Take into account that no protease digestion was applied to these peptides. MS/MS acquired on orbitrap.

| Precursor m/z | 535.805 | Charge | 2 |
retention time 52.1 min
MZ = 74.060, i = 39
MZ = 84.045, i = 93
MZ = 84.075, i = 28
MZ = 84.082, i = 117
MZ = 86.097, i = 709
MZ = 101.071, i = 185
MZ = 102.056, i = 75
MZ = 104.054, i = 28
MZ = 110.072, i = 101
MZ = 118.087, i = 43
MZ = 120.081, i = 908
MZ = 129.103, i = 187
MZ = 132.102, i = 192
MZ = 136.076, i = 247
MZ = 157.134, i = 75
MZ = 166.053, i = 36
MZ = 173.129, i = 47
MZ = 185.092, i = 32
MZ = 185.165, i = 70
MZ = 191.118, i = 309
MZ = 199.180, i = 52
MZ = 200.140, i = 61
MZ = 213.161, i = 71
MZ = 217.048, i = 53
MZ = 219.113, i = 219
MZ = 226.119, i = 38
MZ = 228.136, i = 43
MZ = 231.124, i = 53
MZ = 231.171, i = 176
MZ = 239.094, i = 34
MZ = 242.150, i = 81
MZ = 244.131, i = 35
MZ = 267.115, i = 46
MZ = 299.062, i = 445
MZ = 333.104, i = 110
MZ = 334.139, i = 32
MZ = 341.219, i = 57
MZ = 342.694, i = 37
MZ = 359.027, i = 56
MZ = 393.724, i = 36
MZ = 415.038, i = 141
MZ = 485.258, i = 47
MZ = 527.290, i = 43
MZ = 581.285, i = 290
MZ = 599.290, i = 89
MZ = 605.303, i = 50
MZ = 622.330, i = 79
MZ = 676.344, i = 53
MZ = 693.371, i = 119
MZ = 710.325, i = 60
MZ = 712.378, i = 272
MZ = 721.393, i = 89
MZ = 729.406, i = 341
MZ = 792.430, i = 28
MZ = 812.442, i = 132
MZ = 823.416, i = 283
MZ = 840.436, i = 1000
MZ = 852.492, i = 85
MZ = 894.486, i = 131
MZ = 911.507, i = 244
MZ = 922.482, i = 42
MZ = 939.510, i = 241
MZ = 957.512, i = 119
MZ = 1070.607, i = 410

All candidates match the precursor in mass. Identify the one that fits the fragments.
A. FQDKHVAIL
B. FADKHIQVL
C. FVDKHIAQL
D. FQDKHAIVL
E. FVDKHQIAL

The answer is B. b and y ions matched to peaks: 2 for A, 9 for B, 2 for C, 4 for D and 2 for E.

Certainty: secure
Assigned peaks: 84.045 [immonium Q-NH3] | 84.082 [immonium K-NH3] | 86.097 [immonium L/I] | 101.071 [immonium Q] | 110.072 [immonium H] | 120.081 [immonium F] | 132.102 [y_1] | 191.118 [a_2] | 200.140 [int. QV-CO] | 213.161 [y_2-H2O] | 219.113 [b_2] | 228.136 [int. QV] | 231.171 [y_2] | 242.150 [int. IQ] | 244.131 [int. DK] | 334.139 [b_3] | 341.219 [y_3-H2O] | 527.290 [precursor-NH3(2+)] | 581.285 [b_5-H2O] | 599.290 [b_5] | 712.378 [b_6] | 812.442 [a_7] | 823.416 [b_7-NH3] | 840.436 [b_7] | 852.492 [y_7] | 911.507 [a_8] | 922.482 [b_8-NH3] | 939.510 [b_8] | 1070.607 [precursor]